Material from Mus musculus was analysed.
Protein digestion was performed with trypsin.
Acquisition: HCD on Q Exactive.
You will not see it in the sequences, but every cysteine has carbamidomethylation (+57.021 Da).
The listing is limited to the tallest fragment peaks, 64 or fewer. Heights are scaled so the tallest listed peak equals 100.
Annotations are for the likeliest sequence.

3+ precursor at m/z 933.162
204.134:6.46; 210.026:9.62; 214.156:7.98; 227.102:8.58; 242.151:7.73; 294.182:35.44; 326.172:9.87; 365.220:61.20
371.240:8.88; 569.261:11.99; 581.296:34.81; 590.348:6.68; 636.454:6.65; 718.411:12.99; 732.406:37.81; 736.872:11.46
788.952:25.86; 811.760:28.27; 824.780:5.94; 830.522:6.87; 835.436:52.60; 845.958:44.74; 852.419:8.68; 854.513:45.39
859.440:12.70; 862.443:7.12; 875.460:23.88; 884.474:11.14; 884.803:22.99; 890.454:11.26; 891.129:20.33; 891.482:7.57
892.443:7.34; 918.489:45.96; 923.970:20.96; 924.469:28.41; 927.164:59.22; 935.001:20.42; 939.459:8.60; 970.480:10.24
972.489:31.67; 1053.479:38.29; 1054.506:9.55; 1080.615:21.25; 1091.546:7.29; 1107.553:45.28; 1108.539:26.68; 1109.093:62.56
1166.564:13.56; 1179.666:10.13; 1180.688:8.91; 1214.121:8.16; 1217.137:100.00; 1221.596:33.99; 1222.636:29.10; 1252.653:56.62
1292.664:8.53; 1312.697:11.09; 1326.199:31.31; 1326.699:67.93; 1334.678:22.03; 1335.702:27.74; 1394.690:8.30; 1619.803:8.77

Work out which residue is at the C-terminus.
Lysine, symbol K.

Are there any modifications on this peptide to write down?
No reportable modification.

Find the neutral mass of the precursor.
2796.464 Da, calculated as (m/z − 1.00728) × 3.

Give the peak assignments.
227.102 is int. EP; 242.151 is int. AGL; 294.182 is y2; 326.172 is int. PEV; 365.220 is y3; 371.240 is b3; 581.296 is y5; 590.348 is b11++; 732.406 is b13++; 788.952 is b14++; 845.958 is b15++; 854.513 is b8; 859.440 is y15++; 923.970 is y16++; 924.469 is y16++ 13C; 927.164 is prec-H2O+++; 939.459 is y8; 972.489 is y17++; 1080.615 is b10; 1107.553 is y10; 1109.093 is b20++; 1179.666 is b11; 1214.121 is y22++; 1217.137 is b22++; 1221.596 is y11; 1252.653 is b23++; 1326.199 is b24++; 1326.699 is b24++ 13C; 1334.678 is y12

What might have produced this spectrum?
1) TLRAGLLEPEVFHLNPARSDTDAFK	99%

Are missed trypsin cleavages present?
2, located after R3 and R18.

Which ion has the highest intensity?
The peak at m/z 1217.137 is assigned to b22++, which represents the first 22 residues (TLRAGLLEPEVFHLNPARSDTD), charge 2+.

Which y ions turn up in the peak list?
y2, y3, y5, y8, y10, y11, y12, y15, y16, y17 and y22.

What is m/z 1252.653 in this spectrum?
The m/z 1252.653 peak is b23++, meaning the first 23 residues (TLRAGLLEPEVFHLNPARSDTDA), charge 2+.